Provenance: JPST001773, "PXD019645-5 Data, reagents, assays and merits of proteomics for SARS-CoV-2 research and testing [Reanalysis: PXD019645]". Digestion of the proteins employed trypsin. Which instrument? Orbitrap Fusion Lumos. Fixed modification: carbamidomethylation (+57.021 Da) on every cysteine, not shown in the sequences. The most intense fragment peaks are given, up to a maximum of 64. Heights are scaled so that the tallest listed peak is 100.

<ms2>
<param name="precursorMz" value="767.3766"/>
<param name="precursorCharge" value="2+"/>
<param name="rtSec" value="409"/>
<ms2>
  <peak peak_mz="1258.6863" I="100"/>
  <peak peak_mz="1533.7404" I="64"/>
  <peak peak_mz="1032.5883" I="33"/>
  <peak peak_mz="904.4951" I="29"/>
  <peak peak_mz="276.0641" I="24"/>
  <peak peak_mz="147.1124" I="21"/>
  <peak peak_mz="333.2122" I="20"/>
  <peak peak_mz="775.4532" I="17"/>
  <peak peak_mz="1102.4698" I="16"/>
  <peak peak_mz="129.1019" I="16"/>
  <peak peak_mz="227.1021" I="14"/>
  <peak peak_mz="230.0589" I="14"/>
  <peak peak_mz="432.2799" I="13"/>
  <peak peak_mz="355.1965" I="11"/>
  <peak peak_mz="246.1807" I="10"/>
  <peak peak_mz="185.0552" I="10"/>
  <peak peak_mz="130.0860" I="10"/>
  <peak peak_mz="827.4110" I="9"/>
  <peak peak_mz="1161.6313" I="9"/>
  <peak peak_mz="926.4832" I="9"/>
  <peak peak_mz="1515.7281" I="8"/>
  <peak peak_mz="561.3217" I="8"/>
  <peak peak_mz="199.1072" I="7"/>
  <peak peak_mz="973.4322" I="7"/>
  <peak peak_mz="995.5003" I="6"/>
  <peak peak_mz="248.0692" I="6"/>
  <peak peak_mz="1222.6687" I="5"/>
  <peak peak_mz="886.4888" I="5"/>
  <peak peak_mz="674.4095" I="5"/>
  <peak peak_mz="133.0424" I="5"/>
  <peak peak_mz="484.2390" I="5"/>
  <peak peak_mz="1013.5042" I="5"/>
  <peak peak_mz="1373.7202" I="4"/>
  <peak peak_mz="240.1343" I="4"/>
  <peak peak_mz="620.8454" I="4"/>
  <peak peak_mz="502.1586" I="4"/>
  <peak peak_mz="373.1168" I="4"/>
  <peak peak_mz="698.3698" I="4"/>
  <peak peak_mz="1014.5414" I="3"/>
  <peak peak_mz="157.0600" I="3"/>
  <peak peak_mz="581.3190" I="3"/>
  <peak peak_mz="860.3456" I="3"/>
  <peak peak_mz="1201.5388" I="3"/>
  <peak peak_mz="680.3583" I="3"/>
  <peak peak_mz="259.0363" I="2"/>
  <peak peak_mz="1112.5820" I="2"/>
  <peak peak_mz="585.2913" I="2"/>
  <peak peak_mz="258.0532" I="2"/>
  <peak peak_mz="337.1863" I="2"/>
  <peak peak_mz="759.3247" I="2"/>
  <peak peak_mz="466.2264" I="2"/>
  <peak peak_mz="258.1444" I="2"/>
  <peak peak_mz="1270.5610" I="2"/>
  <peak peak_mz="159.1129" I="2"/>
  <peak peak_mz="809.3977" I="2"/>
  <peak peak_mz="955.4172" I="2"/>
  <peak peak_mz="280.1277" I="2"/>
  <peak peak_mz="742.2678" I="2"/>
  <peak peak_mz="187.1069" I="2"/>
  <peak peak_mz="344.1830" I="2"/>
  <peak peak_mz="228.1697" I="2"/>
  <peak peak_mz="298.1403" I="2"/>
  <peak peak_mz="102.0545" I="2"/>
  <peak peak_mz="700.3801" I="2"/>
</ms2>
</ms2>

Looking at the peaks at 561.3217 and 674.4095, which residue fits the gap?
The residue matching the gap of 113.0878 is leucine or isoleucine (L/I), residue mass 113.0841.

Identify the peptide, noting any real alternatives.
  CDPEKETIEVSVK (high, 99%)

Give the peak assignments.
102.05 [Imm-E]; 129.10 [y1-18]; 130.09 [y1-17]; 133.04 [a1]; 147.11 [y1]; 159.11 [internal VS-28]; 187.11 [internal VS]; 199.11 [internal PE-28]; 227.10 [internal PE]; 228.17 [y2-18]; 240.13 [internal EK-18]; 246.18 [y2]; 248.07 [a2]; 258.05 [b2-18]; 258.14 [internal EK]; 276.06 [b2]; 333.21 [y3]; 337.19 [internal PEK-18]; 344.18 [internal ETI]; 355.20 [internal PEK]; 373.12 [b3]; 432.28 [y4]; 484.24 [internal PEKE]; 502.16 [b4]; 561.32 [y5]; 581.32 [y10^2+]; 620.85 [y11-18^2+]; 674.41 [y6]; 698.37 [internal PEKETI]; 742.27 [b6-17]; 775.45 [y7]; 860.35 [b7]; 886.49 [y8-18]; 904.50 [y8]; 955.42 [b8-18]; 973.43 [b8]; 1032.59 [y9]; 1102.47 [b9]; 1161.63 [y10]; 1201.54 [b10]; 1258.69 [y11]; 1270.56 [b11-18]; 1373.72 [y12]; 1533.74 [parent]

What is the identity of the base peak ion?
What appears at m/z 1258.6863 is y11, namely the last 11 residues (PEKETIEVSVK), charge 1+.